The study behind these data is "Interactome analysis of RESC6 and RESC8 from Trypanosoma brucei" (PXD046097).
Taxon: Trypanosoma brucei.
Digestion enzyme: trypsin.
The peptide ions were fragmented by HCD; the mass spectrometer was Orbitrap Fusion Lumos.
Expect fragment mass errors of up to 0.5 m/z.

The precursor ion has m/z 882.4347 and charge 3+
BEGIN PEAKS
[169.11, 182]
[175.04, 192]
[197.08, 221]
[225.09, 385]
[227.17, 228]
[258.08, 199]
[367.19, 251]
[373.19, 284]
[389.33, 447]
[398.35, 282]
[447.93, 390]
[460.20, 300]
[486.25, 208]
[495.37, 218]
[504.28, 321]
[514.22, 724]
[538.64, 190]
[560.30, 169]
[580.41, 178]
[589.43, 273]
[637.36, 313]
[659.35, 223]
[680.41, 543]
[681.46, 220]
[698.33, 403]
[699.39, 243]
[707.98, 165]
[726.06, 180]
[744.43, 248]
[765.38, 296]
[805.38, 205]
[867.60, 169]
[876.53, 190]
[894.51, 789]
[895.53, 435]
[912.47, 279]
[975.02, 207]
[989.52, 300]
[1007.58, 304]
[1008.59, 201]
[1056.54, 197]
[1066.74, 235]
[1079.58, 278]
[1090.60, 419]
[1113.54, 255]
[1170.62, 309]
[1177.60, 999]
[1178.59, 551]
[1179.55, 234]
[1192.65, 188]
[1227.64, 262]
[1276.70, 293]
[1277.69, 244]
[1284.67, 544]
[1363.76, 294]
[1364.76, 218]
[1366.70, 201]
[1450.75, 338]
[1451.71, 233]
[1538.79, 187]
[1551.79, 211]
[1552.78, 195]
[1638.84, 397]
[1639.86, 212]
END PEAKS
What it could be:
  HSAAFPSPVLSTSSVSTSSAHFSPEK | confident, 99%
Monoisotopic mass: 2644.2769 Da
Precursor mass error: +2.0 ppm
Order not shown by the fragments: H1-S2, P6-S7, S18-A20, H21-F22, P24-K26
Labelled peaks:
373.19,y3
460.20,y4
744.43,y6
989.52,y9
1090.60,y10
1177.60,y11
1276.70,y12
1363.76,y13
1450.75,y14
1551.79,y15
1638.84,y16
1066.74,y21++
225.09,b2
367.19,b4
514.22,b5
698.33,b7
398.35,b8++
894.51,b9
447.93,b9++
1007.58,b10
504.28,b10++
867.60,y17-H2O++
197.08,a2
486.25,a5
495.37,y9++ or b10-H2O++
680.41,b7-H2O or b21+++
726.06,y14++ or b15-H2O++
895.53,b9 isotope
1008.59,b10 isotope
1178.59,y11 isotope
1277.69,y12 isotope
1364.76,y13 isotope
1451.71,y14 isotope
1552.78,y15 isotope
1639.86,y16 isotope